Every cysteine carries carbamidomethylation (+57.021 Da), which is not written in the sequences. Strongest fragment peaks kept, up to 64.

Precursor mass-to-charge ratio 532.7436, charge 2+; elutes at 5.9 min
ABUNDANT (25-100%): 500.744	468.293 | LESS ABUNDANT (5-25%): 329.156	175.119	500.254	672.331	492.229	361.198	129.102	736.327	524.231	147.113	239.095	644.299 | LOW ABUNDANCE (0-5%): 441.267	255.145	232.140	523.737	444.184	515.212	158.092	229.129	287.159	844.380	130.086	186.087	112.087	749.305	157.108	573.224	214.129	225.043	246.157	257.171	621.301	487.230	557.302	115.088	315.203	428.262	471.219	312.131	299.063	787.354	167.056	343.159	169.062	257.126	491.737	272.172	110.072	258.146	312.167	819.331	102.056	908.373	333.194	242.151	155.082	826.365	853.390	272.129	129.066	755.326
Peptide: RGN[Deamidated]DEVM[Oxidation]AR
Confidence: 99%
Modifications: deamidation on N3 and oxidation on M7
Formula: C40H69N15O17S
Monoisotopic mass: 1063.4717 Da
Precursor mass error: +0.9 ppm
Explained intensity: 57%
Cleavages seen: 7 of 8
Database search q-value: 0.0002
From protein: aconitate hydratase (AXG93_1409s1050, A0A176WHX0)
Species: Marchantia polymorpha
Observed mass: 1063.473 Da
Matched peaks:
* 102.06 = immonium E
* 112.09 = immonium R-NH3
* 157.11 = y_1-H2O
* 158.09 = y_1-NH3
* 175.12 = y_1
* 214.13 = b_2
* 229.13 = y_2-NH3
* 246.16 = y_2
* 312.13 = b_3-NH3
* 329.16 = b_3
* 428.26 = y_4-CH4SO
* 444.18 = b_4
* 500.74 = parent-CH4SO 2+
* 523.74 = parent-H2O 2+
* 524.23 = parent-NH3 2+
* 557.30 = y_5-CH4SO
* 573.22 = b_5
* 621.30 = y_5
* 672.33 = y_6-CH4SO
* 736.33 = y_6
* 755.33 = b_7-CH4SO
* 787.35 = y_7-CH4SO
* 819.33 = b_7
* 826.37 = b_8-CH4SO
* 844.38 = y_8-CH4SO
* 908.37 = y_8

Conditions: The sample material stems from Marchantia polymorpha. Recorded for this sample: run type: fraction series; material: thallus with rhizoids; pooled conditions: Tak-1, Tak-2, Mpfer-1, Mpmri-1; extract: strong cation exchange fractionation; fraction: SCX fraction 7. The enzyme used for digestion was trypsin. The spectra come from Q Exactive Plus, and fragmentation was by HCD.